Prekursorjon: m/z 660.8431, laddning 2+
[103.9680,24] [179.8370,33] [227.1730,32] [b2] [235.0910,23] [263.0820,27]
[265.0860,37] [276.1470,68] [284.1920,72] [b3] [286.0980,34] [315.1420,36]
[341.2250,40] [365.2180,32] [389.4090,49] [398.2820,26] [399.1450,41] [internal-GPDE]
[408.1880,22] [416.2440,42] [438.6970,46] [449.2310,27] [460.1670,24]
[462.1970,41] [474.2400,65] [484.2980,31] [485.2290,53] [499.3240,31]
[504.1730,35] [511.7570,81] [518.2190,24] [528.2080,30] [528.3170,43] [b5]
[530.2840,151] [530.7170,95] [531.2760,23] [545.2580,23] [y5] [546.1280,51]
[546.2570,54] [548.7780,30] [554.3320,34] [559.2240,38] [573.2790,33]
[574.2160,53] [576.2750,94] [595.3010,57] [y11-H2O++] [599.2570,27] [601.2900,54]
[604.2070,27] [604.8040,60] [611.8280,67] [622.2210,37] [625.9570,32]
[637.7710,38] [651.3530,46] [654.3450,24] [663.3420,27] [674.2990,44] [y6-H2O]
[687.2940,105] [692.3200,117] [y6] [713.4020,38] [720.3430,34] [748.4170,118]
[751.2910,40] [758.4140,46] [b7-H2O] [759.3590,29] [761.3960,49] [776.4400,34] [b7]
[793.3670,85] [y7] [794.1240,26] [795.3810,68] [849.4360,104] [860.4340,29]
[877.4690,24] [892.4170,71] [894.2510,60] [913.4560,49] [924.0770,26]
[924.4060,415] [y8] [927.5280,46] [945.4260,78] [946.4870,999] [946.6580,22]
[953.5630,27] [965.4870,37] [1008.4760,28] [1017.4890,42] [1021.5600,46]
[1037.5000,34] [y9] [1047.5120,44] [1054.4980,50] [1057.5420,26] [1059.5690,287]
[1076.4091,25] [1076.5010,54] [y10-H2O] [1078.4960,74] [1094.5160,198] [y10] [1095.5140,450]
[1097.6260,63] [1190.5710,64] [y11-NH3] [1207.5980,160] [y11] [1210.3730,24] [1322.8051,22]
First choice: ILGLMTFGPDEK
Confidence: 99%
Also possible: n/a
Formula: C60H97N13O18S | Precursor error: -6.0 ppm | Matched intensity: 22% | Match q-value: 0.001 | Species: Periconia digitata | Measured neutral mass: 1319.672 Da | Specificity: one end was not made by the enzyme

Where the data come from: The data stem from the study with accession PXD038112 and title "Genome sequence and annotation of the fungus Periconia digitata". Taxonomy: Periconia digitata. Proteomic data were generated to support genome annotation of the fungus Periconia digitata, grown in several liquid media. Mycelium proteins were extracted sequentially with different buffers and analysed by LC-MS/MS. Sample details: strain: Y3 (CNCM I-4278); material: mycelium. Protease: trypsin. For these measurements the instrument was timsTOF Pro.